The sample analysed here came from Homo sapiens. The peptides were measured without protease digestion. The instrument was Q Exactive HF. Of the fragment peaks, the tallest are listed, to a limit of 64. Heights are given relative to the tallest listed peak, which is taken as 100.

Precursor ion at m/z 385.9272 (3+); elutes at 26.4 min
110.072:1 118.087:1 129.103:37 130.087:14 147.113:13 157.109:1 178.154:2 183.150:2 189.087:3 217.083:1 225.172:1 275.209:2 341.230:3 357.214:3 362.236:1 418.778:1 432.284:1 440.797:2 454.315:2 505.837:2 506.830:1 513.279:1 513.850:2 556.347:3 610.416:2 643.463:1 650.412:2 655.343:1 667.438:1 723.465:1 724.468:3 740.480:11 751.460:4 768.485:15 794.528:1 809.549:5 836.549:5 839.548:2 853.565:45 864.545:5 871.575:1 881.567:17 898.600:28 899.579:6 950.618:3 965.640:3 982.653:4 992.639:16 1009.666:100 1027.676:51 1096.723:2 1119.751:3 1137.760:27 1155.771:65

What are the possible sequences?
RIAIRGTIKK
Conf.: confident

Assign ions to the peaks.
147.113 y1+, 275.209 y2+, 341.230 b3+, 454.315 b4+, 610.416 b5+, 667.438 b6+, 768.485 b7+, 881.567 b8+, 1009.666 b9+, 129.103 y1-H2O+, 130.087 y1-NH3+, 650.412 b6-NH3+, 751.460 b7-NH3+, 864.545 b8-NH3+, 432.284 b8-H2O++, 992.639 b9-NH3+, 1155.771 p+

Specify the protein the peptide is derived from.
Protein-L-isoaspartate O-methyltransferase domain-containing protein 2 (PCMTD2, Q9NV79), residues 248 to 257.

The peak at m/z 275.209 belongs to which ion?
The ion y2+ accounts for m/z 275.209: the last 2 residues (KK), charge 1+.